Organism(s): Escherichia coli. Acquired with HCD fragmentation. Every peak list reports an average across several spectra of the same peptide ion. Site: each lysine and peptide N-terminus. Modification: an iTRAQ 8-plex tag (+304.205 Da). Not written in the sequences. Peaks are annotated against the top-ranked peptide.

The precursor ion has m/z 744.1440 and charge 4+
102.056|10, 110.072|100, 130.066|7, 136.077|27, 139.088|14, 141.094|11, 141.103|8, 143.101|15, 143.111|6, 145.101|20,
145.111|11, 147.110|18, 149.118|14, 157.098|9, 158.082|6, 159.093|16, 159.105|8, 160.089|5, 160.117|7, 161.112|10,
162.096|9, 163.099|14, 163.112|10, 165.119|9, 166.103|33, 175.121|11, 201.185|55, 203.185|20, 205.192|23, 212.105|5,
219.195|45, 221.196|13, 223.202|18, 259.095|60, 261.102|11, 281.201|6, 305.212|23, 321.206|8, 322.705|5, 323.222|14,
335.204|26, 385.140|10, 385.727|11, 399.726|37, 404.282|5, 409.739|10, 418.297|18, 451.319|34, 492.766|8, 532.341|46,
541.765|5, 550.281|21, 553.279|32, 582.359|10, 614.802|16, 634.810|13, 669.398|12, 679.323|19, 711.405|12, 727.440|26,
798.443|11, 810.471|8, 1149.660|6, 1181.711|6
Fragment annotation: 102.056 = immonium E, 110.072 = immonium H, 136.077 = immonium Y, 159.093 = immonium W, 212.105 = internal PN, 259.095 = internal EE, 305.212 = whole tag, 335.204 = b3++, 399.726 = b4++, 418.297 = b1, 451.319 = y1, 492.766 = b5++, 532.341 = b2, 541.765 = b6-NH3++, 550.281 = b6++, 582.359 = y2, 614.802 = b7++, 669.398 = b3, 679.323 = b8++, 711.405 = y3, 727.440 = y7++, 798.443 = b4, 810.471 = y4
Sequences that fit: {"LNHEWDEEYPNKVEMK": "99%"}
Formula: C112[13C]21H205N32[15N]3O39S | Bond coverage: 13 of 15 | Protein match: 2-oxoglutarate dehydrogenase E1 component (sucA, P0AFG3) | Position in protein: 537-552